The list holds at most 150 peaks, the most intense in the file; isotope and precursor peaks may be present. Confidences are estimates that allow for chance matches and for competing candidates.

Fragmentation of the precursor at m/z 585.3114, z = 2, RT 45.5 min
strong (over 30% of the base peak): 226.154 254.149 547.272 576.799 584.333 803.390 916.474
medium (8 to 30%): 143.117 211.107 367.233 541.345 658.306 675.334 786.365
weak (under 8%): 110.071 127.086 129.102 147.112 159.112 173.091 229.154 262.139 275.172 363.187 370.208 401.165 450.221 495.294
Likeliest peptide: (+26)-VQIQQPSTDK
Posterior probability: 90%
PTMs: an acetaldehyde adduct on the N-terminus
Calculated monoisotopic mass: 1168.6088 Da
Cleavages seen: 8 of 9
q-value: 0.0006
Order taken from the database: V1-Q2
Interpreted peaks:
147.112 → y1
262.139 → y2
363.187 → y3
450.221 → y4
547.272 → y5
675.334 → y6
803.390 → y7
916.474 → y8
254.149 → b2
367.233 → b3
495.294 → b4
129.102 → y1-H2O
658.306 → y6-NH3
786.365 → y7-NH3
226.154 → a2
576.799 → p-NH3 2+
370.208 → int QIQ
401.165 → int PSTD

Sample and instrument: The peptides result from digestion with trypsin. Data were collected on LTQ Orbitrap Elite.